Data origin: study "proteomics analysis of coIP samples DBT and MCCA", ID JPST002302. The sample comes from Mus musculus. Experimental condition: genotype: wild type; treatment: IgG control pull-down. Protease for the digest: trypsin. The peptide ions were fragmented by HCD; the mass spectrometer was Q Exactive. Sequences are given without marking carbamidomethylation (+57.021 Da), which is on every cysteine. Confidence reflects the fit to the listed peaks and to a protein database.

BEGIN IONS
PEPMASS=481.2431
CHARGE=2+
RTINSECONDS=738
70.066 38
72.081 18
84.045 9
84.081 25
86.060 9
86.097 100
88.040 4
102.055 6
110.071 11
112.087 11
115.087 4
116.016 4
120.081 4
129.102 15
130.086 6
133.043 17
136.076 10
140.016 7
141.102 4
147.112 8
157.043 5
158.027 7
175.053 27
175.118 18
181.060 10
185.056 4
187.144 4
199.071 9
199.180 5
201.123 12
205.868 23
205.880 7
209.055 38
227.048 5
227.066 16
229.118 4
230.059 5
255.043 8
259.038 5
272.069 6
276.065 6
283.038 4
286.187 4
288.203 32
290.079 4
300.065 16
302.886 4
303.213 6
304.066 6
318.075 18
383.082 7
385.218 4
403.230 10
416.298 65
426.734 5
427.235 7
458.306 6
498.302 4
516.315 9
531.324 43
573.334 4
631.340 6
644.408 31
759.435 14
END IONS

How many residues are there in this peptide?
The peptide is 7 residues long.

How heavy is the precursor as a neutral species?
The calculation (m/z − 1.00728) × 2 returns 960.472 Da.

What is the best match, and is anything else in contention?
[+42.0106]-CDIDIRK
Posterior probability: 90%

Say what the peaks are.
147.11 = y1, 303.21 = y2, 416.30 = y3, 531.32 = y4, 644.41 = y5, 759.44 = y6, 318.08 = b2, 129.10 = y1-H2O, 130.09 = y1-NH3, 286.19 = y2-NH3, 300.07 = b2-H2O, 175.05 = a1, 290.08 = a2, 201.12 = int(DI-CO), 229.12 = int(DI), 385.22 = int(DIR), 498.30 = int(IDIR), 84.08 = immonium K-NH3, 86.10 = immonium L/I, 88.04 = immonium D, 112.09 = immonium R-NH3, 133.04 = immonium C(cam)